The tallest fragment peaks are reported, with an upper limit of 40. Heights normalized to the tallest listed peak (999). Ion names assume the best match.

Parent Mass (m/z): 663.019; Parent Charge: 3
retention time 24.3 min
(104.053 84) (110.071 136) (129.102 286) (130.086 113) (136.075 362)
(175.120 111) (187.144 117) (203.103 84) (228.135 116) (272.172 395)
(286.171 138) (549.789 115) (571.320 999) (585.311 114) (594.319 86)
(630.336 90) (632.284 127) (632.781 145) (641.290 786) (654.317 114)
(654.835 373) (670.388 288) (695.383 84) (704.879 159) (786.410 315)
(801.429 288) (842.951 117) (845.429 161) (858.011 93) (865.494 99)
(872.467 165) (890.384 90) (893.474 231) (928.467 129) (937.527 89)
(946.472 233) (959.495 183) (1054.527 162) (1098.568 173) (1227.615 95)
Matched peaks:
m/z 175.120: y1 +R
m/z 571.320: y5
m/z 670.388: y6 +V
m/z 801.429: y7 +M
m/z 872.467: y8 +A
m/z 959.495: y9 +S
m/z 695.383: b7
m/z 865.494: b9 +VA
m/z 1098.568: b11-NH3
m/z 104.053: immonium M
m/z 110.071: immonium H
m/z 136.075: immonium Y
Putative peptide: TGKHATVVAYSAMVPEAVR
Certainty: probable, 90%
PTMs: none
Chemical formula: C87H143N25O26S
Bonds covered: 8 of 18
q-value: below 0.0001
Protein match: Transketolase central region (Amuc_0886, B2UQI4)
Position in protein: 198-216
Measured neutral mass: 1986.035 Da

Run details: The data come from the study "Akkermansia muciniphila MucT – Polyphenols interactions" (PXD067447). Taxon: Akkermansia muciniphila ATCC BAA-835. Experimental condition: strain: MucT (ATCC BAA-835); material: cells; medium: basal medium; treatment: vehicle control; time: 21 h. The proteins were cleaved with trypsin. Instrument: Orbitrap Exploris 480, HCD.